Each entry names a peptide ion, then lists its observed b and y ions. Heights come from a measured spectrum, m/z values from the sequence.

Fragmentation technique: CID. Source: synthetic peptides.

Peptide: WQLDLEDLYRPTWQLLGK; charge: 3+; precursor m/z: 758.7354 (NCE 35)
315.145(7) (b2) | 428.229(2) (b3) | 549.825(3) (y9(2+)) | 631.356(3) (y10(2+)) | 666.833(2) (b10(2+)) | 687.898(5) (y11(2+)) | 715.359(2) (b11(2+)) | 744.440(2) (y6)
745.412(5) (y12(2+)) | 809.933(11) (y13(2+)) | 866.475(8) (y14(2+)) | 923.989(23) (y15(2+)) | 942.541(4) (y8) | 980.531(100) (y16(2+)) | 1036.036(16) (b16(2+)) | 1044.560(8) (y17(2+))
1064.547(2) (b17(2+))

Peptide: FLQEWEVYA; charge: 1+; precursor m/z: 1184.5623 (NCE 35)
389.218(2) (b3) | 518.261(2) (b4) | 667.309(2) (y5) | 704.340(9) (b5) | 833.383(17) (b6) | 924.410(1) (y7) | 932.451(91) (b7) | 1095.515(100) (b8)

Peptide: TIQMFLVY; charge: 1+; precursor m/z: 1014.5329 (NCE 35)
343.198(2) (b3) | 541.302(1) (y4) | 621.307(8) (b5) | 672.343(3) (y5) | 734.391(35) (b6) | 800.401(4) (y6) | 833.459(100) (b7)

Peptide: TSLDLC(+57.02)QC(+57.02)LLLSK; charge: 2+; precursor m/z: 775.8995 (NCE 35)
234.145(12) (y2) | 302.171(2) (b3) | 347.229(34) (y3) | 417.198(12) (b4) | 460.313(26) (y4) | 511.262(2) (y8(2+)) | 530.282(13) (b5) | 567.804(6) (y9(2+))
573.397(12) (y5) | 625.318(4) (y10(2+)) | 681.860(45) (y11(2+)) | 690.313(8) (b6) | 725.376(7) (y12(2+)) | 733.428(33) (y6) | 818.371(7) (b7) | 861.486(37) (y7)
978.402(5) (b8) | 1021.517(100) (y8) | 1091.486(14) (b9) | 1134.601(39) (y9) | 1204.570(32) (b10) | 1249.628(47) (y10) | 1317.654(33) (b11) | 1362.712(5) (y11)
1404.686(8) (b12)